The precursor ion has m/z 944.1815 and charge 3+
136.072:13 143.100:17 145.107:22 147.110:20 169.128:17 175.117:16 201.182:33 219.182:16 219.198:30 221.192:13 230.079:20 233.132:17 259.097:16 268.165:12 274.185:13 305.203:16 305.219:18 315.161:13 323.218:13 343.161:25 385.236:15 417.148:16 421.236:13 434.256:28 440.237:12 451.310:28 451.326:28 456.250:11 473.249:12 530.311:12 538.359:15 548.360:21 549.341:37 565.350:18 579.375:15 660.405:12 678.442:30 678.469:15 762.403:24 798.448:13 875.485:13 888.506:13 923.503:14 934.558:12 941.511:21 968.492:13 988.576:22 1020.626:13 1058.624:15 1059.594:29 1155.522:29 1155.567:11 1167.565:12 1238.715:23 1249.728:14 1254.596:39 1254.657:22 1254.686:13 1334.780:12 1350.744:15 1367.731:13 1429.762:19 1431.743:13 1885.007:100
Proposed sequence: (itraq8)-MISTSSDEVIITNDGATILNK(itraq8) - 0.90
PTMs: an iTRAQ 8-plex tag on the N-terminus and an iTRAQ 8-plex tag on K21 | Calculated monoisotopic mass: 2829.5255 Da | Backbone bonds with an ion: 9 of 20
Peak labels: b9 at 1254.60; b2 at 549.34; y3 at 678.44; y1 at 451.33; y2 at 565.35; y10 at 1350.74; y9 at 1249.73; y7 at 1020.63; b8 at 1155.57

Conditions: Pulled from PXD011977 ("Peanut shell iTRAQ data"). The sample is from Arachis hypogaea. Digested with trypsin. MS/MS acquired on TripleTOF 5600.